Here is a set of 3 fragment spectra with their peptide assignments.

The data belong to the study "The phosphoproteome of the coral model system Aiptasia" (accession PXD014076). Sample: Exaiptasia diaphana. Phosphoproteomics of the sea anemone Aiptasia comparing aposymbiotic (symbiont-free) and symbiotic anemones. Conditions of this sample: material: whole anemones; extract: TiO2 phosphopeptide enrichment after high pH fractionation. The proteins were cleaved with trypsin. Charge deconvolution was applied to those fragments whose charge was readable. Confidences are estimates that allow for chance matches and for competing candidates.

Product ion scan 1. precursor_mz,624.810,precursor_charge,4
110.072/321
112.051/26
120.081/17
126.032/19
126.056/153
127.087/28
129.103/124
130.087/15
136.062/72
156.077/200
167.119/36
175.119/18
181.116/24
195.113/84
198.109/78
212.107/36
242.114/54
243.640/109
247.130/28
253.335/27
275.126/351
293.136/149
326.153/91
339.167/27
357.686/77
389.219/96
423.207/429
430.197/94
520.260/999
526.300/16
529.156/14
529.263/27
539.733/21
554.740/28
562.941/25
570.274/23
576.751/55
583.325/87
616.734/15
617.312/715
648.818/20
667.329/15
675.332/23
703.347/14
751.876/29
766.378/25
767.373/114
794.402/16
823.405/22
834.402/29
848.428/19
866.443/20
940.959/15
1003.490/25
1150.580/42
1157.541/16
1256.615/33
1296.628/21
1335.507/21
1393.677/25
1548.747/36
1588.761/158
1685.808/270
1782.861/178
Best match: MPPPPPPPPGPPPPPVPS(ph)GPPGNNK
How sure: 90%
Elemental formula: C113H171N28O32PS; Residues the ladder does not order: M1-P3, P11-K25
Fragment assignments: [(129.103, "y1-H2O"), (130.087, "y1-NH3"), (167.119, "int PP-CO"), (195.113, "int PP"), (326.153, "b3"), (389.219, "int PPPP"), (423.207, "b4"), (520.260, "b5"), (583.325, "int PPPPPP"), (617.312, "b6"), (766.378, "y15++"), (834.402, "y17-H2O++"), (1588.761, "y16"), (1685.808, "y17"), (1782.861, "y18")]

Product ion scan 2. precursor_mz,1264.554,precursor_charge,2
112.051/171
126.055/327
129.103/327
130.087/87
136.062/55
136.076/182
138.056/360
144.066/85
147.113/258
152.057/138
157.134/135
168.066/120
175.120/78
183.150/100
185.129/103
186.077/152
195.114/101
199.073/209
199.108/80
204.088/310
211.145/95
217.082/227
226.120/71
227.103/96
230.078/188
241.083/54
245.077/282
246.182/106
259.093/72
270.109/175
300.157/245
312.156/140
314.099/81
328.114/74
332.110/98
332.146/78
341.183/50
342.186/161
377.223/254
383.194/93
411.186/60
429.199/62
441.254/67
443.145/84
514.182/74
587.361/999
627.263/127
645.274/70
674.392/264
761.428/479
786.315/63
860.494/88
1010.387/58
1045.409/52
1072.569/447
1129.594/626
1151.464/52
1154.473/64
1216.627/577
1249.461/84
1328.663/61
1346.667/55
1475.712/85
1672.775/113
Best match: AIDESEIS(ph)EEESGPDVSSPLMVK
How sure: 98%
Elemental formula: C102H167N24O46PS; Residues the ladder does not order: A1-I2, S5-E6, I7-E11, P14-D15, P19-L20
Fragment assignments: [(129.103, "y1-H2O"), (130.087, "y1-NH3"), (147.113, "y1"), (157.134, "a2"), (183.150, "int PL-CO"), (185.129, "b2"), (199.073, "int ES-H2O"), (211.145, "int PL"), (217.082, "int ES"), (241.083, "int EE-H2O"), (245.077, "int DE"), (246.182, "y2"), (259.093, "int EE"), (270.109, "int GPD"), (300.157, "b3"), (312.156, "int PDV"), (314.099, "int DES-H2O"), (332.110, "int DES"), (342.186, "int PLM"), (377.223, "y3"), (411.186, "b4-H2O"), (429.199, "b4"), (441.254, "int PLMV"), (587.361, "y5"), (627.263, "b6-H2O"), (645.274, "b6"), (674.392, "y6"), (761.428, "y7"), (860.494, "y8"), (1072.569, "y10"), (1129.594, "y11"), (1216.627, "y12"), (1672.775, "y16-H3PO4")]

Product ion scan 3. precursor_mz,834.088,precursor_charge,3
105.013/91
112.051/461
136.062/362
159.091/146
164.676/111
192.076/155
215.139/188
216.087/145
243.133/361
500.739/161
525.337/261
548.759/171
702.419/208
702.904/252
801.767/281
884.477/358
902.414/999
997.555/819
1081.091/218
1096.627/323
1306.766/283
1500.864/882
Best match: IEAART(ph)PT(ph)PPPIVIEETPAPLK
How sure: 90%
Elemental formula: C107H180N26O38P2; Residues the ladder does not order: I1-E2, A3-T8, P11-I12, E15-T17, P18-K22
Fragment assignments: [(215.139, "a2"), (243.133, "b2"), (525.337, "y5"), (548.759, "b10-H3PO4++"), (702.419, "y13++"), (884.477, "y8"), (902.414, "b8-H3PO4"), (997.555, "y9"), (1096.627, "y10"), (1306.766, "y12"), (1500.864, "y14")]